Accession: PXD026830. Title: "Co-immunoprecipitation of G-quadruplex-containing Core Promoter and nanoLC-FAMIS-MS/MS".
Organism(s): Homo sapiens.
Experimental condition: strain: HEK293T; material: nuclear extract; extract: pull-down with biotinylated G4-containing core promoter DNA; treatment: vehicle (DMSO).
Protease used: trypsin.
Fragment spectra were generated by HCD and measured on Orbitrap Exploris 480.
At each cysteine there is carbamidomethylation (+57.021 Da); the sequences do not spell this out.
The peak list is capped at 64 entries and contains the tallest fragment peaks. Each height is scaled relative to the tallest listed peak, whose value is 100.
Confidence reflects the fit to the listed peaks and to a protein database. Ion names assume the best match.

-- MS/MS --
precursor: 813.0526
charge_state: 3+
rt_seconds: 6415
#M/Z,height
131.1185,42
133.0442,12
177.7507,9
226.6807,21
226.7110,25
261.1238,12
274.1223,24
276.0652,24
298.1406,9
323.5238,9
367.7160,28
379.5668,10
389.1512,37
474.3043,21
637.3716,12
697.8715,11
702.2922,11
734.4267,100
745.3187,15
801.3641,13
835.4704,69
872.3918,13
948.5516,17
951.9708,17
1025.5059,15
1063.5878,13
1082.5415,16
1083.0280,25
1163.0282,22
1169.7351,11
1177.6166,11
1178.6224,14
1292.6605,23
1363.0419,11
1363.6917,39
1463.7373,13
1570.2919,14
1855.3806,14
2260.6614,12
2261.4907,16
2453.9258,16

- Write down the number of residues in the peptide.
  Number of residues: 22.

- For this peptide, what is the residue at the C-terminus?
  The residue is arginine (R).

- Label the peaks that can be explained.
  y4 = 474.3043 | y5 = 637.3716 | y6 = 734.4267 | y6++ = 367.7160 | y7 = 835.4704 | y8 = 948.5516 | y9 = 1063.5878 | y10 = 1177.6166 | y11 = 1292.6605 | y12 = 1363.6917 | y20++ = 1082.5415 | b2 = 274.1223 | b3 = 389.1512 | b14++ = 745.3187 | internal-PY = 261.1238 | internal-CD = 276.0652 | imm(C(cam)) = 133.0442 | y10 isotope = 1178.6224

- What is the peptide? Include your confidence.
  LCDFGSASHVADNDITPYLVSR - secure, 99%

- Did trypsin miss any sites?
  No.